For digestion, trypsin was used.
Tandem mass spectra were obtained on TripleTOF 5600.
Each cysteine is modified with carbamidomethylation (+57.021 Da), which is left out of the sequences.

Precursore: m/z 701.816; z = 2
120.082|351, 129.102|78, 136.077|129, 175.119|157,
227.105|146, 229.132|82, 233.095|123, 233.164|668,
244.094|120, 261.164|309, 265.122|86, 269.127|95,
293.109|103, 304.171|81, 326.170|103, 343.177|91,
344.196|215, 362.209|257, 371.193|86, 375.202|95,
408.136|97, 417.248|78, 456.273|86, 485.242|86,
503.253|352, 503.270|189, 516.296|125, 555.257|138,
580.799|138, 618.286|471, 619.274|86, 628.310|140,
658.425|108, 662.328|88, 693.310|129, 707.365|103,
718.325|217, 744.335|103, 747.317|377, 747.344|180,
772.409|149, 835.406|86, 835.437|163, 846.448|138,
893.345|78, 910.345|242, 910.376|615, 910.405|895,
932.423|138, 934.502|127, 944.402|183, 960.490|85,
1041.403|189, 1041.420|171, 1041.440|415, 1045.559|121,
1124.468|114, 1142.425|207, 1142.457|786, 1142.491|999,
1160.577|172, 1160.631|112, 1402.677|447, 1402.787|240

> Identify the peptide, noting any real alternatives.
  FLTMYEDQAER, firm

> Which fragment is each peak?
120.082 imm. F | 136.077 imm. Y | 175.119 y_1 | 233.095 internal TM | 233.164 a_2 | 244.094 internal DQ | 261.164 b_2 | 344.196 b_3-18 | 362.209 b_3 | 375.202 y_3 | 485.242 y_4-18 | 503.253 y_4 | 618.286 y_5 | 619.274 y_10-18^2 | 693.310 parent-17^2 | 747.317 y_6 | 910.376 y_7 | 1041.440 y_8 | 1124.468 y_9-18 | 1142.491 y_9

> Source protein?
DUF4139 domain-containing protein (TcWFU_005799, A0ABR4Q9F2, Taenia crassiceps), residues 753 to 763; number of other genes with the same peptide: 1.